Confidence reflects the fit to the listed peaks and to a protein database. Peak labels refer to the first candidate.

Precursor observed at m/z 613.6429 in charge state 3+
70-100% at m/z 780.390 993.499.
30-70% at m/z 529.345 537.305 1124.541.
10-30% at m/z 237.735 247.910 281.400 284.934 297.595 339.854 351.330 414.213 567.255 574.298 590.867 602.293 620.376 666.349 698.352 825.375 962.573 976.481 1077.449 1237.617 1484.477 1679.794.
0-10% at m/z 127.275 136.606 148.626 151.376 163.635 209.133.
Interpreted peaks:
  537.305 y4
  666.349 y5
  780.390 y6
  993.499 y9
  1124.541 y10
  1237.617 y11
  602.293 b5
  976.481 y9-NH3
  698.352 b6-NH3
  574.298 a5
  414.213 NWL internal
Interpretation: LTSNWLMGGVNEYLNK
Confidence: 0.90
Calculated mass: 1837.9033 Da; Matched intensity: 57%; Bonds covered: 6 of 15; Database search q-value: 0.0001

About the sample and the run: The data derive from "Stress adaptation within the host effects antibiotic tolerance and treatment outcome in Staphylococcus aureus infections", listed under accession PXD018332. Sample species: Staphylococcus aureus. The study asks how host-mediated stress (acidic pH, neutrophils, murine abscesses) and antibiotic treatment promote antibiotic-tolerant persisters in Staphylococcus aureus. Proteomics of insoluble protein fractions was used to link protein aggregation with dormancy and regrowth. Conditions of this sample: extract: insoluble protein fraction, trypsin digest. Proteolysis: trypsin. What were the spectra measured on? Q Exactive.